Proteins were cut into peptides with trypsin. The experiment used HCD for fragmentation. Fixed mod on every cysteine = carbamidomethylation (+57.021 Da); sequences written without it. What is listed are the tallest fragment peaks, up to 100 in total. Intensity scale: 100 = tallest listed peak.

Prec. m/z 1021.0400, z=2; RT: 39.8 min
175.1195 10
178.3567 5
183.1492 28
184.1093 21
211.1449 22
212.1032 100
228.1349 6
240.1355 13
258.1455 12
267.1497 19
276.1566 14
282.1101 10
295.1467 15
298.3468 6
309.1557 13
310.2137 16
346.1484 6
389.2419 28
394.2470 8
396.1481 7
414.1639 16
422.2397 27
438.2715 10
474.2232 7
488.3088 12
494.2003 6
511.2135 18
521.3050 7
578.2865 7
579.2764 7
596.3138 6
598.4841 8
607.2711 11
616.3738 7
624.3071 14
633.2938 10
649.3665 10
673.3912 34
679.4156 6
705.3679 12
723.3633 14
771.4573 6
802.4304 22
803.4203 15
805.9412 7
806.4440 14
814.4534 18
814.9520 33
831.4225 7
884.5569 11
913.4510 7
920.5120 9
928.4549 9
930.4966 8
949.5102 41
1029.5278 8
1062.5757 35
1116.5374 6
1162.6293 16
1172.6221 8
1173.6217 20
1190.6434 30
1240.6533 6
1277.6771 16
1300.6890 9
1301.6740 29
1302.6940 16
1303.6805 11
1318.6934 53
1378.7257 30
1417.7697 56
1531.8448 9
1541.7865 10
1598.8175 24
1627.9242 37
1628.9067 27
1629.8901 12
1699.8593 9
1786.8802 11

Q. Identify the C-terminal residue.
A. Lysine, i.e. K.

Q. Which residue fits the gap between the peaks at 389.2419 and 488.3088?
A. The gap is 99.0669, which matches valine (V), residue mass 99.0684.

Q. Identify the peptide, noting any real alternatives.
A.
  DSPNPIVQQLFEGQVIEK, probability 0.99

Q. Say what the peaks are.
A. 183.1492 is int(PI-CO) | 184.1093 is int(PN-CO) | 211.1449 is int(PI) | 212.1032 is int(PN) | 228.1349 is int(VQ) | 258.1455 is y2-H2O+ | 276.1566 is y2+ | 282.1101 is b3-H2O+ | 309.1557 is int(PNP) | 310.2137 is int(PIV) | 389.2419 is y3+ | 396.1481 is b4-H2O+ | 414.1639 is b4+ | 422.2397 is int(PNPI) | 438.2715 is int(PIVQ) | 488.3088 is y4+ | 511.2135 is b5+ | 607.2711 is b6-NH3+ | 616.3738 is y5+ | 624.3071 is b6+ | 649.3665 is int(PNPIVQ) | 673.3912 is y6+ | 679.4156 is int(PIVQQL) | 705.3679 is b7-H2O+ | 723.3633 is b7+ | 802.4304 is y7+ | 805.9412 is y14-NH3++ | 806.4440 is y14-NH3++ isotope | 814.4534 is y14++ | 814.9520 is y14++ isotope | 949.5102 is y8+ | 1062.5757 is y9+ | 1172.6221 is y10-H2O+ | 1173.6217 is y10-NH3+ | 1190.6434 is y10+ | 1300.6890 is y11-H2O+ | 1301.6740 is y11-NH3+ | 1318.6934 is y11+ | 1417.7697 is y12+ | 1627.9242 is y14+

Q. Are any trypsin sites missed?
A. Count: 0.

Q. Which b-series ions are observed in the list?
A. b4, b5, b6 and b7.